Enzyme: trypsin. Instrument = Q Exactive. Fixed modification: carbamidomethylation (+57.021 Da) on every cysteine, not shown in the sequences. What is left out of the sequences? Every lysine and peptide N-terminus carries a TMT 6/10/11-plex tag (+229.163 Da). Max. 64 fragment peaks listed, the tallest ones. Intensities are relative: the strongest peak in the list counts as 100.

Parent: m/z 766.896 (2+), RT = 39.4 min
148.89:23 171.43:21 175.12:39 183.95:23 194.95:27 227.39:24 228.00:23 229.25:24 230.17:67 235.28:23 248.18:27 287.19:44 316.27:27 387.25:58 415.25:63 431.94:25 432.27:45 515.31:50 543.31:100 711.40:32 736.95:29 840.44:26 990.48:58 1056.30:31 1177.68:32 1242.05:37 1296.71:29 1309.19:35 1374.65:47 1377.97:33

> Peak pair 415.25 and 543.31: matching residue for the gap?
With a residue mass of 128.06, glutamine (Q) matches the gap of 128.06.

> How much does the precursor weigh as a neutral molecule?
That works out to 1531.777 Da: (m/z − 1.00728) × 2.

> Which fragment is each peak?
[(175.12, "y1"), (990.48, "y10"), (287.19, "b1"), (415.25, "b2"), (543.31, "b3"), (711.40, "b5"), (840.44, "b6"), (387.25, "a2"), (515.31, "a3"), (230.17, "cleaved tag")]

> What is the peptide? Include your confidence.
GQQPAEATASTSR [99%]

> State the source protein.
Paraneoplastic antigen-like protein 8A (PNMA8A, Q86V59), residues 407 to 419.